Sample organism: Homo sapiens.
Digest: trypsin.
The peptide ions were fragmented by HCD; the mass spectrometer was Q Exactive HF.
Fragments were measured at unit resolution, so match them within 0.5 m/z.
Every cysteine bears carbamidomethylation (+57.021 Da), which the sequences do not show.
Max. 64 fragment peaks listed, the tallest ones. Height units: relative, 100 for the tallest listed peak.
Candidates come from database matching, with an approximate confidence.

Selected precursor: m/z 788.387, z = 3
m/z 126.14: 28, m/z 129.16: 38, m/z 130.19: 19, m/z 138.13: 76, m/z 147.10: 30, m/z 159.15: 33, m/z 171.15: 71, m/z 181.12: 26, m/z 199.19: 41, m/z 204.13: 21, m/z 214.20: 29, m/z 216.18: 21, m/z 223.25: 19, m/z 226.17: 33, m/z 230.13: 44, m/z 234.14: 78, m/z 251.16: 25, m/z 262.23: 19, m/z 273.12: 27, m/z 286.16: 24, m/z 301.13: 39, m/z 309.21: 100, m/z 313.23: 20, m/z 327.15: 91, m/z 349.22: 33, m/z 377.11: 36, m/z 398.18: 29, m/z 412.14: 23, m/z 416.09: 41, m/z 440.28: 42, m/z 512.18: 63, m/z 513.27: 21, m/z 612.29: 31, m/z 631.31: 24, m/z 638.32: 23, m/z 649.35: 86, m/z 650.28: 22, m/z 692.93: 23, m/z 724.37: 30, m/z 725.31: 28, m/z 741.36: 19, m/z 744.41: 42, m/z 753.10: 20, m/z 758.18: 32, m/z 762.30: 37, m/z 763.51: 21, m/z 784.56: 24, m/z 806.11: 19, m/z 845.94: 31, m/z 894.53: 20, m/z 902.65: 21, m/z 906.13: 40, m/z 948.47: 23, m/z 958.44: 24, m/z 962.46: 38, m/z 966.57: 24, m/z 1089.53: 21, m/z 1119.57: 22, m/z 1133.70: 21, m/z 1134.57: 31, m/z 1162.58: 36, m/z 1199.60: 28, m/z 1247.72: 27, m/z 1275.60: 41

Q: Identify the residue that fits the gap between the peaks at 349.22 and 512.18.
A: A residue mass of 163.06, that of tyrosine (Y), matches the observed gap of 162.96.

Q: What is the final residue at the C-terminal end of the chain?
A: It is lysine (K).

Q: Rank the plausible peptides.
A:
1. PTQIIAGDRPDNHWLHYDSK, probability 99%

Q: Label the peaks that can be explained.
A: 309.21 is b3-H2O; 327.15 is b3; 649.35 is y5; 234.14 is y2; 171.15 is a2; 512.18 is y4; 440.28 is b4; 199.19 is b2; 906.13 is y15++; 962.46 is y16++; 129.16 is y1-H2O; 762.30 is y6; 159.15 is W immonium; 349.22 is y3; 147.10 is y1; 1199.60 is y9; 181.12 is b2-H2O; 784.56 is y12++; 948.47 is y7; 650.28 is y5 isotope; 513.27 is y4 isotope; 216.18 is y2-H2O; 1133.70 is y19++

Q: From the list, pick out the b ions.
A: b2, b3 and b4.

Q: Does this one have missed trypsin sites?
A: None were missed.

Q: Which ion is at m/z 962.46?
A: The peak at m/z 962.46 is assigned to y16++, which represents the last 16 residues (IAGDRPDNHWLHYDSK), charge 2+.